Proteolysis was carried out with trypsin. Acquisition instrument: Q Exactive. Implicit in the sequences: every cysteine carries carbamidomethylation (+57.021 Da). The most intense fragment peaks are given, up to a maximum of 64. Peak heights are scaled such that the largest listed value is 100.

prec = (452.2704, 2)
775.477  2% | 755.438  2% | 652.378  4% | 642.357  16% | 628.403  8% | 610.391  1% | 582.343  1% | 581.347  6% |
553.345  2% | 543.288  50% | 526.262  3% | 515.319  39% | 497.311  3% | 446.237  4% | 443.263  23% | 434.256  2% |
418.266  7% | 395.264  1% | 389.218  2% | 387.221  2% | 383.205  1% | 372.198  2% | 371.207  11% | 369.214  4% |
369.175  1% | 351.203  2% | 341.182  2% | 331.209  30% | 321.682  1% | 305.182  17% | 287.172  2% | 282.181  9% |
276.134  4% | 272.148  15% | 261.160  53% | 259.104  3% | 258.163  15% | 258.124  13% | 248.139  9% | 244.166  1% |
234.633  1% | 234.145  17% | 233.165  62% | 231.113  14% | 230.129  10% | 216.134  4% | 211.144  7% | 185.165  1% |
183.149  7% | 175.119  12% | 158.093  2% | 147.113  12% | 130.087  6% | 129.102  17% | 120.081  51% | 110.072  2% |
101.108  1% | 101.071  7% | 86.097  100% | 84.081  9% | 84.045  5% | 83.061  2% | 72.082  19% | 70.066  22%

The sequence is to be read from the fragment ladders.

Charge 2+ and m/z 452.2704 put the neutral mass of the precursor at 902.526 Da.

y fragments, read from the C-terminus, starting with one water and one proton (19.018):
y1 147.113: +128.095 = K
y2 234.145: +87.032 = S
y3 305.182: +71.037 = A
y4 418.266: +113.084 = L/I
y5 515.319: +97.053 = P
y6 628.403: +113.084 = L/I
y7 775.477: +147.074 = F
From the last y ion to the whole peptide (MH+): 128.06 = Q

For the b series, read from the N-terminus and start from a proton (1.007):
b2 276.134: +275.127 = a gap that fits F + Q, or K + M(+15.99) (order open)
b3 389.218: +113.084 = L/I

The spectrum is assigned to QFLPLASK, calculated mass 902.523 Da. The mass differences alone cannot distinguish L from I.

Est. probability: 99%
What each peak is: 70.066 is imm P, 84.045 is imm Q-17, 84.081 is imm K-17, 86.097 is imm L/I, 101.071 is a1, 101.108 is imm K, 120.081 is imm F, 129.102 is y1-18, 130.087 is y1-17, 147.113 is y1, 183.149 is internal LP-28, 211.144 is internal LP, 216.134 is y2-18, 234.145 is y2, 248.139 is a2, 258.124 is b2-18, 258.163 is y5(2+), 259.104 is b2-17, 276.134 is b2, 282.181 is internal PLA, 287.172 is y3-18, 305.182 is y3, 369.214 is internal PLAS, 371.207 is b3-18, 389.218 is b3, 395.264 is internal LPLA, 418.266 is y4, 443.263 is prec-18(2+), 497.311 is y5-18, 515.319 is y5, 581.347 is b5-18, 610.391 is y6-18, 628.403 is y6, 652.378 is b6-18, 775.477 is y7
Probably mixed in: FLVPDGVR/2 at m/z 451.76, with 175.119 is y1, 261.160 is b2, 331.209 is y3, 446.237 is y4, 543.288 is y5, 642.357 is y6, 755.438 is y7